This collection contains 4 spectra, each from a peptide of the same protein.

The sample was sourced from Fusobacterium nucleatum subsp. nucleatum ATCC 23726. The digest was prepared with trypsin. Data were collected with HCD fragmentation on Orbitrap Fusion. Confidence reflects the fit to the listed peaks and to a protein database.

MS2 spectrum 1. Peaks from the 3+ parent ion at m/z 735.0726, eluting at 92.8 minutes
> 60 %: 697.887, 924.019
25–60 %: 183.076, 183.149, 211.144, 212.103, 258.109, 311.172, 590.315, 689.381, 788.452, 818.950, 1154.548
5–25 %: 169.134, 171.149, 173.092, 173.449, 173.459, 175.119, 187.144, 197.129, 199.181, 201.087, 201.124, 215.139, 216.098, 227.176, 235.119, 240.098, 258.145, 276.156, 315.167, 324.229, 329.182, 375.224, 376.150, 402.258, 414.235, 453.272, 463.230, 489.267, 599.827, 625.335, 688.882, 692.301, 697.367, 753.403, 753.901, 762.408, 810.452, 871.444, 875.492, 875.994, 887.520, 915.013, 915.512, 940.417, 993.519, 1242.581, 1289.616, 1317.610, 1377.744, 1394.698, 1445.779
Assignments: 175.119 = y1 +R | 402.258 = y3 +AR | 599.827 = y11²⁺ | 697.887 = y13²⁺ +PV | 762.408 = y14²⁺ +E | 818.950 = y15²⁺ +L | 875.492 = y16²⁺ +I | 924.019 = y17²⁺ +P | 201.087 = b2 +EA | 258.109 = b3 +G | 1377.744 = y13-NH3 | 688.882 = y13-H2O²⁺ | 753.403 = y14-H2O²⁺ | 753.901 = y14-NH3²⁺ | 915.013 = y17-H2O²⁺ | 915.512 = y17-NH3²⁺ | 183.076 = b2-H2O | 240.098 = b3-H2O | 173.092 = a2 | 169.134 = int. VP-CO | 183.149 = int. PI-CO | 197.129 = int. VP | 199.181 = int. IL-CO | 211.144 = int. PI | 227.176 = int. IL | 311.172 = int. PVGG | 324.229 = int. PIL | 453.272 = int. PILE | 875.994 = y16²⁺ 13C
Proposed peptide: EAGVPILEPVGGHAVFLDARR
Reliability: 99%
Close rivals: none

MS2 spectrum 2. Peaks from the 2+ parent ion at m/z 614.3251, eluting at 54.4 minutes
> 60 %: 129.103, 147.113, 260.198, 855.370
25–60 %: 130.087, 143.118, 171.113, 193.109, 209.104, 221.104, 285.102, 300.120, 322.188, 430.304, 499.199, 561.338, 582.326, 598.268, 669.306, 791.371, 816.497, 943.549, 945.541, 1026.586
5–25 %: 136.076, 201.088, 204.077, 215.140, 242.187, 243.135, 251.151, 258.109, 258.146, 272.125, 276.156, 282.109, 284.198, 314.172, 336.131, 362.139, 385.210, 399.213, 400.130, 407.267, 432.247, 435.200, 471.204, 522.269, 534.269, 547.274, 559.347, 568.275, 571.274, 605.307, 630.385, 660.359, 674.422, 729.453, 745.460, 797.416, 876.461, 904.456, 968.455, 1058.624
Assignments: 147.113 = y1 +K | 260.198 = y2 +I | 430.304 = y4 +GI | 559.347 = y5 +E | 630.385 = y6 +A | 729.453 = y7 +V | 943.549 = y9 +DV | 285.102 = b2 +HM(ox) | 400.130 = b3 +D | 499.199 = b4 +V | 598.268 = b5 +V | 669.306 = b6 +A | 855.370 = b8 +EG | 968.455 = b9 +I | 129.103 = y1-H2O | 130.087 = y1-NH3 | 242.187 = y2-H2O | 1026.586 = y10-CH4SO | 221.104 = b2-CH4SO | 336.131 = b3-CH4SO | 435.200 = b4-CH4SO | 534.269 = b5-CH4SO | 605.307 = b6-CH4SO | 791.371 = b8-CH4SO | 904.456 = b9-CH4SO | 471.204 = a4 | 582.326 = precursor-CH4SO²⁺ | 258.109 = int. AEG | 284.198 = int. GII | 314.172 = int. DVV | 362.139 = int. M(ox)DV | 385.210 = int. DVVA
Proposed peptide: HM(ox)DVVAEGIIK
Reliability: 99%
Close rivals: none

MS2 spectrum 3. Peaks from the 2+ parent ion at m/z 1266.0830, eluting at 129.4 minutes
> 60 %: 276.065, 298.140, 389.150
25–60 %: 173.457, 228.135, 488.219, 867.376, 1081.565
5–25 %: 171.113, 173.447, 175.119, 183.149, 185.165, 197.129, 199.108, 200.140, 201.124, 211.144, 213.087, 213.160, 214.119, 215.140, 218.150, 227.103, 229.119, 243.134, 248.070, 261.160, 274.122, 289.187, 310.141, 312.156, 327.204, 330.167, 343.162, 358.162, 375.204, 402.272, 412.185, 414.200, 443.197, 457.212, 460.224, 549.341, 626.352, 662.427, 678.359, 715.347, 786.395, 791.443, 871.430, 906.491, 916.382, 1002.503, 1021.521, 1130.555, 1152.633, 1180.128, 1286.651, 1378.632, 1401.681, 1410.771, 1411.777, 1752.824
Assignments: 218.150 = y2 +AK | 289.187 = y3 +A | 402.272 = y4 +L | 549.341 = y5 +F | 662.427 = y6 +L | 906.491 = y8 +ED | 1021.521 = y9 +D | 276.065 = b2 +DC(cam) | 389.150 = b3 +L | 488.219 = b4 +V | 715.347 = b6 +NI | 200.140 = y2-H2O | 201.124 = y2-NH3 | 1378.632 = y12-CH4SO | 1752.824 = y16-CH4SO | 248.070 = a2 | 460.224 = a4 | 228.135 = int. IGG | 327.204 = int. LVN | 358.162 = int. EDL | 375.204 = int. IGGF
Proposed peptide: DC(cam)LVNIGGFLC(cam)M(ox)NDEDLFLAAK
Reliability: 99%
Close rivals: none

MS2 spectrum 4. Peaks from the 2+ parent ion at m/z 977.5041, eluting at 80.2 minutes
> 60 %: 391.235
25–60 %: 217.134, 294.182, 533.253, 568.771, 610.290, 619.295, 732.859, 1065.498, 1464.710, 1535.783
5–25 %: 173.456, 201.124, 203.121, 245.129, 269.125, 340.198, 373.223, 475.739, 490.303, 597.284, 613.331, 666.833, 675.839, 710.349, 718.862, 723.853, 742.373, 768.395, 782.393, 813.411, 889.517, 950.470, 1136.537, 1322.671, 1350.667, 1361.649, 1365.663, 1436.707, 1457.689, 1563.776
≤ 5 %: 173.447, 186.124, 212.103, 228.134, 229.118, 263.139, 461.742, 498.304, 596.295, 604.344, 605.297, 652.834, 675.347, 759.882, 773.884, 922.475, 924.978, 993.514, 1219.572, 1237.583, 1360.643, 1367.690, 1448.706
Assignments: 294.182 = y2 +FK | 391.235 = y3 +P | 490.303 = y4 +V | 604.344 = y5 +N | 889.517 = y8 +ATL | 229.118 = b2 +DI | 498.304 = b4 +IR | 613.331 = b5 +D | 742.373 = b6 +E | 813.411 = b7 +A | 950.470 = b8 +H | 475.739 = b8²⁺ | 1065.498 = b9 +D | 533.253 = b9²⁺ | 1136.537 = b10 +A | 568.771 = b10²⁺ | 1237.583 = b11 +T | 619.295 = b11²⁺ | 1350.667 = b12 +L | 675.839 = b12²⁺ | 1464.710 = b13 +N | 732.859 = b13²⁺ | 1563.776 = b14 +V | 782.393 = b14²⁺ | 373.223 = y3-H2O | 1219.572 = b11-H2O | 610.290 = b11-H2O²⁺ | 666.833 = b12-H2O²⁺ | 723.853 = b13-H2O²⁺ | 773.884 = b14-NH3²⁺ | 201.124 = a2 | 922.475 = a8 | 1322.671 = a12 | 1436.707 = a13 | 1535.783 = a14 | 217.134 = int. PF-CO | 228.134 = int. LN | 245.129 = int. PF
Proposed peptide: DIIRDEAHDATLNVPFK
Reliability: 99%
Close rivals: none

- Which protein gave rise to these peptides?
  Tyrosine phenol-lyase (tpl, Q8RHM6).

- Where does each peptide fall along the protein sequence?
  DIIRDEAHDATLNVPFK (142-158), DCLVNIGGFLCMNDEDLFLAAK (261-282), EAGVPILEPVGGHAVFLDARR (334-354), HMDVVAEGIIK (419-429).

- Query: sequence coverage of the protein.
  The sequence coverage is 71 of 460 residues, equal to 15%.